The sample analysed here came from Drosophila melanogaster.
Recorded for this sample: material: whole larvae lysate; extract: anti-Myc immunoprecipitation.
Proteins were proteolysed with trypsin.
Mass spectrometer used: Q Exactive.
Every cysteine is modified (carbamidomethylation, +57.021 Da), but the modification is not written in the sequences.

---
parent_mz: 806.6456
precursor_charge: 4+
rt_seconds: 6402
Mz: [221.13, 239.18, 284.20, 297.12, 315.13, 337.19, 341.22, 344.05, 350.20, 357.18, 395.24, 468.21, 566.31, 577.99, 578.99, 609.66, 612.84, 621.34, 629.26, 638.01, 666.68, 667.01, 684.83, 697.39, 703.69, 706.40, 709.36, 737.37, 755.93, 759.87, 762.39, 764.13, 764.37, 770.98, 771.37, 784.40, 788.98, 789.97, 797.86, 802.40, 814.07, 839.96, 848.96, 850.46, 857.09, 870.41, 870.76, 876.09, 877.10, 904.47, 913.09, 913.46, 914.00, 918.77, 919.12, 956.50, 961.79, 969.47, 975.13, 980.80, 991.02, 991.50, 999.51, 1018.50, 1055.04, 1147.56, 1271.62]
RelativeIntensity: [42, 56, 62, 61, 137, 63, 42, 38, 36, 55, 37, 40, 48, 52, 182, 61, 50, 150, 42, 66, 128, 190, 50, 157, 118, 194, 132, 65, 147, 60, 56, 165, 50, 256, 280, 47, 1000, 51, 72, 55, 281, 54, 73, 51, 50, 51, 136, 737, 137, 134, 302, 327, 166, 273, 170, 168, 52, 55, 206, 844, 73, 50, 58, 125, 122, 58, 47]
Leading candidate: GLIGEQGEQGEQGDEGEVGIP[Oxidation]GRLENLRDR (confidence 0.65)
Precursor neutral mass: 3222.553 Da
What each peak is:
ion	m/z
b3	284.20
GEQ-H2O internal	297.12
GEQ internal	315.13
y5(2+)	337.19
b4	341.22
LEN internal	357.18
y15(3+)	566.31
y10-NH3(2+)	612.84
y10(2+)	621.34
y18(3+)	666.68
y18(3+) iso1	667.01
y12-H2O(2+)	697.39
y12(2+)	706.40
y19(3+)	709.36
y13(2+)	755.93
y28(4+)	764.13
y28(4+) iso1	764.37
b8	784.40
precursor-NH3(4+)	802.40
y22(3+)	814.07
y15-H2O(2+)	839.96
y15(2+)	848.96
y23(3+)	857.09
y24(3+)	876.09
y16-H2O(2+)	904.47
y25(3+)	918.77
y26(3+)	961.79
b10	969.47
y27(3+)	980.80
y18(2+)	999.51
y28(3+)	1018.50
y19-NH3(2+)	1055.04
y21-H2O(2+)	1147.56